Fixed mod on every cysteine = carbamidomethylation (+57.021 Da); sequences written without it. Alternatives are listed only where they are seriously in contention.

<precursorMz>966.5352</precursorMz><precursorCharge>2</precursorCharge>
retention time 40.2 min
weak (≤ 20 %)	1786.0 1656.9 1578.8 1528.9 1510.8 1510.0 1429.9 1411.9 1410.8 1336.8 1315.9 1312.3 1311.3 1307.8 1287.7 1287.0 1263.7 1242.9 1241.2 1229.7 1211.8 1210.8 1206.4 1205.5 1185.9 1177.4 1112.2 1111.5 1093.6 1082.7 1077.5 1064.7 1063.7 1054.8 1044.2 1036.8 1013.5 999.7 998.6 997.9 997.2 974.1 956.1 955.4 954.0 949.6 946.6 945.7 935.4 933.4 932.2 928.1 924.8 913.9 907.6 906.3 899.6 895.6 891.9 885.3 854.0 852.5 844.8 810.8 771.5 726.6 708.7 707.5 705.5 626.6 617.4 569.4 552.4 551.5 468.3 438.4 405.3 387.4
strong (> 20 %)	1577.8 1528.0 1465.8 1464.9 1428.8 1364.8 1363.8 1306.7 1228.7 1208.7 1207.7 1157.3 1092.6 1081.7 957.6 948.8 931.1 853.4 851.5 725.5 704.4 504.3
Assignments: 405.3 is y3, 504.3 is y4, 617.4 is y5, 704.4 is y6, 851.5 is y7, 1092.6 is y9, 1207.7 is y10, 1306.7 is y11, 1363.8 is y12, 1464.9 is y13, 1577.8 is y14, 468.3 is b4, 569.4 is b5, 725.5 is b7, 1081.7 is b10, 1228.7 is b11, 1315.9 is b12, 1428.8 is b13, 1528.0 is b14, 1656.9 is b15, 1786.0 is b16, 551.5 is b5-H2O, 552.4 is b5-NH3, 707.5 is b7-H2O, 1063.7 is b10-H2O, 1064.7 is b10-NH3, 1211.8 is b11-NH3, 1410.8 is b13-H2O, 1510.0 is b14-H2O, 1287.7 is a12, 957.6 is prec-H2O 2+, 705.5 is y6 M+1, 726.6 is b7 M+1, 852.5 is y7 M+1, 1082.7 is b10 M+1, 1093.6 is y9 M+1, 1208.7 is y10 M+1, 1229.7 is b11 M+1, 1307.8 is y11 M+1, 1364.8 is y12 M+1, 1429.9 is b13 M+1, 1465.8 is y13 M+1, 1510.8 is b14-H2O M+1, 1528.9 is b14 M+1, 1578.8 is y14 M+1
Ranking:
* LLQLTGVDQIFSIVEEK 99%
Mods: none
Theoretical neutral mass: 1931.0615 Da
Precursor error: -2.9 ppm
Share of listed intensity explained: 62%
Species: Eubacterium limosum

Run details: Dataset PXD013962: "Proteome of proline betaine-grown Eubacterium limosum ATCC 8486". The sample was prepared from Eubacterium limosum. The digestion used trypsin. MS used: Orbitrap Fusion. The fragment scans are low resolution (about ±0.5 m/z).